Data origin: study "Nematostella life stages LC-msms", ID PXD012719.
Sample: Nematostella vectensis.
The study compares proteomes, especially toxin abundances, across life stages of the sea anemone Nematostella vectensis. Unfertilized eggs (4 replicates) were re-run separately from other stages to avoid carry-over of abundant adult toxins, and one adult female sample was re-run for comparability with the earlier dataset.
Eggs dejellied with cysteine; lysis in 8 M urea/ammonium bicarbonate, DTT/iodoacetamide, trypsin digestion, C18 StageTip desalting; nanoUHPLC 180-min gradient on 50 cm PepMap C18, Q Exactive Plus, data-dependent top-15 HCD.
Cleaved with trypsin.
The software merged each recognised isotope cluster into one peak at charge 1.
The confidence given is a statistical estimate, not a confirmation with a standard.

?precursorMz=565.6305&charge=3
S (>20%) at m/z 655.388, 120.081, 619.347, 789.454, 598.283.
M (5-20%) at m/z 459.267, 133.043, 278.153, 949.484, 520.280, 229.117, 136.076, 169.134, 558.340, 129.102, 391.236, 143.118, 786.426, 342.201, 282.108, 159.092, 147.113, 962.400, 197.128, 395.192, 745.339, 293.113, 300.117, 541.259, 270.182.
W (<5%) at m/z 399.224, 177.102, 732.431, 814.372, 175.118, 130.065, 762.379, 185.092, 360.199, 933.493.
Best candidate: IAYEVWFMPVVNAR, probability 0.99
Mods: none | Calculated mass: 1693.8650 Da | Precursor mass error: +2.7 ppm | Explained intensity: 52% | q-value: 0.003 | Protein: Uncharacterized protein (NEMVEDRAFT_v1g243880, A7SA31) | Residues: 25-38 | Measured neutral mass: 1693.870 Da | Peptide ends: one end was not made by the enzyme
Peak assignments: 655.388: y6 | 120.081: imm F | 459.267: y4 | 229.117: internal EV | 136.076: imm Y | 169.134: internal PV-28 | 558.340: y5 | 786.426: y7 | 159.092: imm W | 197.128: internal PV | 293.113: internal YE | 175.118: y1 | 762.379: b6 | 360.199: y3 | 933.493: y8